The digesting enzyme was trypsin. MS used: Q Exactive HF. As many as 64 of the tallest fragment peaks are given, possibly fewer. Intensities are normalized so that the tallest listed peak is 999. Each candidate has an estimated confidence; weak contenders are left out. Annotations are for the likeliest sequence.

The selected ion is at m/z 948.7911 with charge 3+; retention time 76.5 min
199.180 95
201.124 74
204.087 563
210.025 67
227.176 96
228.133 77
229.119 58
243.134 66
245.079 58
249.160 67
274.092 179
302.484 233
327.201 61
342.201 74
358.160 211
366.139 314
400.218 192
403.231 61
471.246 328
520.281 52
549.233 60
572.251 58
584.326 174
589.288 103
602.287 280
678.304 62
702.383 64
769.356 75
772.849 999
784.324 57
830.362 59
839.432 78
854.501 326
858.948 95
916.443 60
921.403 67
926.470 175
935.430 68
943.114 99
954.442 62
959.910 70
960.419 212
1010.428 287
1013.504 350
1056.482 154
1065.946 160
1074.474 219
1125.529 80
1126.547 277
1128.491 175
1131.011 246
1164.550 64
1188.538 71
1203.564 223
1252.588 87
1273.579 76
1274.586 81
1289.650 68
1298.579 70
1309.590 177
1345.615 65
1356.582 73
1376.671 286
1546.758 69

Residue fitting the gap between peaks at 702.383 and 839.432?
With a residue mass of 137.059, histidine (H) matches the gap of 137.049.

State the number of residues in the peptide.
Length: 25 residues.

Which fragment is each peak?
228.133 internal GLG | 229.119 b(3)(2+) | 403.231 y(3) | 572.251 b(4) | 589.288 y(5) | 678.304 b(12)(2+) | 702.383 y(6) | 769.356 b(14)-H2O(2+) | 784.324 b(6) | 839.432 y(7) | 858.948 y(16)(2+) | 916.443 b(16)(2+) | 926.470 y(8) | 943.114 precursor-NH3(3+) | 1013.504 y(9) | 1128.491 b(9) | 1289.650 y(11) | 1298.579 b(11) | 1376.671 y(12) | 1546.758 y(14)

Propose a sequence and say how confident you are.
  NWRDPDQTDGLGLSYLSSHIAN[Deamidated]VER	95%

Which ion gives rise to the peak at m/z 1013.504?
The signal at m/z 1013.504 is annotated y(9): the last 9 residues (SSHIANVER), charge 1+.